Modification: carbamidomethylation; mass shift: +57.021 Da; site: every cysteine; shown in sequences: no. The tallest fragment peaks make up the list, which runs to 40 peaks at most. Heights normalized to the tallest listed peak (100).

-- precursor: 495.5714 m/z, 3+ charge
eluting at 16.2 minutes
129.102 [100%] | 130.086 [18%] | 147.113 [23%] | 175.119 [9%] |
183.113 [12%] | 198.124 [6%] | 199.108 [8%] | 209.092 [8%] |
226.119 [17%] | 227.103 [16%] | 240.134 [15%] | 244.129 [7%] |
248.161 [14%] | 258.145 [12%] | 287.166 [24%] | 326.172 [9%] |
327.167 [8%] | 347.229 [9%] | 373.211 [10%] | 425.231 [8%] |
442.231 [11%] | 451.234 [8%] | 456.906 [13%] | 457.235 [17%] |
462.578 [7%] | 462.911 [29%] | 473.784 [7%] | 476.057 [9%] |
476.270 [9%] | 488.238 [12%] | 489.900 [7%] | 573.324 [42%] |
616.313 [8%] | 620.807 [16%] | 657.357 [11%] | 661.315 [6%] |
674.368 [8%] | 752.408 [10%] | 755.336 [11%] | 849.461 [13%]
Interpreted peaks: [(129.102, "y1-H2O+"), (130.086, "y1-NH3+"), (147.113, "y1+"), (199.108, "int(TP)"), (209.092, "int(PE-H2O)"), (227.103, "int(PE)"), (240.134, "b2-H2O+"), (248.161, "y2+"), (258.145, "b2+"), (287.166, "y5++"), (326.172, "int(PEV)"), (327.167, "b3-H3PO4+"), (347.229, "y3+"), (462.911, "precursor-H3PO4+++"), (476.270, "y4+"), (488.238, "int(KEET)"), (573.324, "y5+"), (620.807, "b11-H3PO4++"), (674.368, "y6+")]
Putative IDs:
- KES(ph)KEETPEVTK - fairly confident, 85%
- KESKEET(ph)PEVTK - doubtful, 5%
The site of the modification is ambiguous.
Modifications: phosphorylation on S3; Elemental formula: C59H102N15O27P; Calculated monoisotopic mass: 1483.6807 Da; Bond coverage: 7 of 11; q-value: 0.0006; From protein: Microtubule-associated protein 1B (Map1b, P14873); Organism: Mus musculus; Order taken from the database: K1-E2, S3-E6

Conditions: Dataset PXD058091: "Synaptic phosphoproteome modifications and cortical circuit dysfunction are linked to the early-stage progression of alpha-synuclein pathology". Taxonomy: Mus musculus. Recorded for this sample: strain: C57; material: sensorimotor cortex homogenate; treatment: monomeric alpha-synuclein (control); time: 3 months post-injection; extract: phosphopeptide enrichment (PolyMAC). Digested with trypsin. The mass spectrometer used was Orbitrap Fusion Lumos, with HCD as the fragmentation method.